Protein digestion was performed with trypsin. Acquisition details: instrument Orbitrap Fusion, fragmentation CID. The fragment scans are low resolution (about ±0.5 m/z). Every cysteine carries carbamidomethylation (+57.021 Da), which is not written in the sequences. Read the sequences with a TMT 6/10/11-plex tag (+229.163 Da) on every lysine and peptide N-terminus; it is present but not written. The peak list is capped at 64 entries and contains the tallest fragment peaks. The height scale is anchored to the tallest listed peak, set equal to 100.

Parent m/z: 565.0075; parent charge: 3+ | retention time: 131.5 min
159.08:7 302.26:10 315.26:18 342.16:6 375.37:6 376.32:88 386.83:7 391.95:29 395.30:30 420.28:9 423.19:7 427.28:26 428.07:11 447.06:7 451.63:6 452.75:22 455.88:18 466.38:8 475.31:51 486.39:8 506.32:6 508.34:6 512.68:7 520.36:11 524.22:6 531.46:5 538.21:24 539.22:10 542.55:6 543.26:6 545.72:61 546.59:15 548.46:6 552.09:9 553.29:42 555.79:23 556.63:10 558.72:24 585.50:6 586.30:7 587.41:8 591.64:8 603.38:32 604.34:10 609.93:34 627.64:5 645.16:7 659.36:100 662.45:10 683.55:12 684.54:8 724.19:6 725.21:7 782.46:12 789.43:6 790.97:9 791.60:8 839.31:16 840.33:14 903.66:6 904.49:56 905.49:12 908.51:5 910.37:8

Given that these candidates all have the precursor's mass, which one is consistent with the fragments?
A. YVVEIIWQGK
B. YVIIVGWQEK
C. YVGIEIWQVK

Which one? C, YVGIEIWQVK. Matched ions (b and y): 3 for A, 1 for B and 10 for C.

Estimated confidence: firm, 99%
What each peak is: 159.08 is W immonium, 302.26 is y3++, 376.32 is y1, 395.30 is y4++, 452.75 is b6++, 475.31 is y2, 545.72 is b7++, 586.30 is y3-NH3, 603.38 is y3, 604.34 is y3 iso1, 609.93 is b8++, 659.36 is b9++, 662.45 is b4, 789.43 is y4, 791.60 is b5, 904.49 is b6, 905.49 is b6 iso1